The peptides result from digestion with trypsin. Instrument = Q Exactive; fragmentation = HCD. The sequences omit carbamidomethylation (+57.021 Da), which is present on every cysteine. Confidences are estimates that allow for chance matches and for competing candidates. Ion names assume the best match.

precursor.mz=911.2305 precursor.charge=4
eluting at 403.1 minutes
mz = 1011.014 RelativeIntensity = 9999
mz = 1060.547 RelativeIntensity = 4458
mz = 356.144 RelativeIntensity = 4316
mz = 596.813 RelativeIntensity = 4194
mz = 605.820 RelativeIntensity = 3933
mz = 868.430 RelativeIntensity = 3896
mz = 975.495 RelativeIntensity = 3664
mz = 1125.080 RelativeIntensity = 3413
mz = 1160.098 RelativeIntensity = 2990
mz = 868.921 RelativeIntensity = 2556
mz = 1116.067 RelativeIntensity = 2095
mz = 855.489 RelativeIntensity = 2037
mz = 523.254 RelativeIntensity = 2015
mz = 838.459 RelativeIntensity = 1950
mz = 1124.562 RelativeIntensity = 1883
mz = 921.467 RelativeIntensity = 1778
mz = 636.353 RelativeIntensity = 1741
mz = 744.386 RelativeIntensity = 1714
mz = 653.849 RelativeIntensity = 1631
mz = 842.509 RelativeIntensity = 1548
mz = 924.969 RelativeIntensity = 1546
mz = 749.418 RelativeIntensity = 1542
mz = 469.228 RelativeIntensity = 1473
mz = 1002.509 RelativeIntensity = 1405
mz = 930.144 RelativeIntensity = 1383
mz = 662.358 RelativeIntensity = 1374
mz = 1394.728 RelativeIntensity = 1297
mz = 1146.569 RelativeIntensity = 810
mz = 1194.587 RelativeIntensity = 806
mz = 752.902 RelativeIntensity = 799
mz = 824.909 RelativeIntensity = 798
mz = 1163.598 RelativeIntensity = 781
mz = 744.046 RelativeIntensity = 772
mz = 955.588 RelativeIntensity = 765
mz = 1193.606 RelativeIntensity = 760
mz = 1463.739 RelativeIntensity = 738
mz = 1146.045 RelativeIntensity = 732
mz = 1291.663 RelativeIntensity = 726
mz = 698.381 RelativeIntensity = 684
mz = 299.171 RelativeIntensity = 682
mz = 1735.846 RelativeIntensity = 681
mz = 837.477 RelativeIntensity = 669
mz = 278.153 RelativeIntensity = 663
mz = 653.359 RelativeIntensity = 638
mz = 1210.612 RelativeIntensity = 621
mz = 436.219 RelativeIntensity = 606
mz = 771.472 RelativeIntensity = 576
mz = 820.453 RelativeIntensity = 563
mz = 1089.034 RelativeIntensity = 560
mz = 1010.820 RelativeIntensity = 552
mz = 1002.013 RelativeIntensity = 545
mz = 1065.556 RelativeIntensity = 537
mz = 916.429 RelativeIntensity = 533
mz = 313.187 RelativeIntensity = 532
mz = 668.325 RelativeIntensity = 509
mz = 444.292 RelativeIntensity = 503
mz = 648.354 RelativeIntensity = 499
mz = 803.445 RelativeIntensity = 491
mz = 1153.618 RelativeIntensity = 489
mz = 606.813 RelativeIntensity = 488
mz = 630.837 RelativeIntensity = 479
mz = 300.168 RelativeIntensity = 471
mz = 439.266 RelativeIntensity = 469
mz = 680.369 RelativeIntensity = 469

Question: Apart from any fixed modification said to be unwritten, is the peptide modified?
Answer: Modifications to report: none.

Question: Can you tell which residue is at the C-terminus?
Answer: Lysine [K].

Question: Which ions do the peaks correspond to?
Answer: y2 = 278.153, AQV internal = 299.171, SKP internal = 313.187, PEE internal = 356.144, y4 = 436.219, b4-H2O = 439.266, PEEI internal = 469.228, y5 = 523.254, b11-H2O^2 = 596.813, b11^2 = 605.820, b12-H2O^2 = 653.359, b12-NH3^2 = 653.849, b12^2 = 662.358, PEEIAQ internal = 668.325, y7 = 749.418, b14-H2O^2 = 752.902, y16^2 = 824.909, b8-H2O = 837.477, b8-NH3 = 838.459, b8 = 855.489, y17^2 = 868.430, y9 = 921.467, y18^2 = 924.969, y19^2 = 975.495, y20-H2O^2 = 1002.013, y20-NH3^2 = 1002.509, y20^2 = 1011.014, y21^2 = 1060.547, y22-NH3^2 = 1116.067, y22^2 = 1124.562, y11-NH3 = 1146.569, y23^2 = 1160.098, y11 = 1163.598, b11-NH3 = 1193.606, b11 = 1210.612, b13 = 1394.728, y14 = 1463.739, y17 = 1735.846

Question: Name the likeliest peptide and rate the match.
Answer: QLSKPVTTPEEIAQVATISANGDKEIGDLISSAMK (99%)